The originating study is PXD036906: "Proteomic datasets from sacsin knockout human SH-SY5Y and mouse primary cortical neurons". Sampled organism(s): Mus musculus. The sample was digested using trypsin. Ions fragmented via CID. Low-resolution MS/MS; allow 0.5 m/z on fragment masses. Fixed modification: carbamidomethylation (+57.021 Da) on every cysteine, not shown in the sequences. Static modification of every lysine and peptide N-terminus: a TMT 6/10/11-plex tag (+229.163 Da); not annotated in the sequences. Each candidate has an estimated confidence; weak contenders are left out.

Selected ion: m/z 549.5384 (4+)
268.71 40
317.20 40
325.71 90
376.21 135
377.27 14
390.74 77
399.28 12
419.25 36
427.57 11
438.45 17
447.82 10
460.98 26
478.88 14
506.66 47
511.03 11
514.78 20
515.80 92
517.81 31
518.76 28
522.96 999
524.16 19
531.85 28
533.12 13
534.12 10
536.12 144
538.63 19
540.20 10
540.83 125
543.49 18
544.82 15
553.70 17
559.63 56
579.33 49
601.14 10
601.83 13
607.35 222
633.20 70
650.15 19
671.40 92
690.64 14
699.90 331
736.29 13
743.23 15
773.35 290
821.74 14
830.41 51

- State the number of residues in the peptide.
  It has 15 residues.

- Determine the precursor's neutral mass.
  Computed: 2194.124 Da. Method: (m/z − 1.00728) × 4.

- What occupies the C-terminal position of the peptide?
  Residue: lysine (K).

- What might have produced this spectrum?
  LTALDYHNPSGFNCK (99%)

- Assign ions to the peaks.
  376.21 (y1) | 536.12 (y2) | 268.71 (y2^2) | 325.71 (y3^2) | 579.33 (b8^2) | 671.40 (b10^2) | 699.90 (b11^2) | 773.35 (b12^2) | 830.41 (b13^2) | 633.20 (y3-17) | 377.27 (y1 M+1)

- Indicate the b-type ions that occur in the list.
  b8, b10, b11, b12 and b13.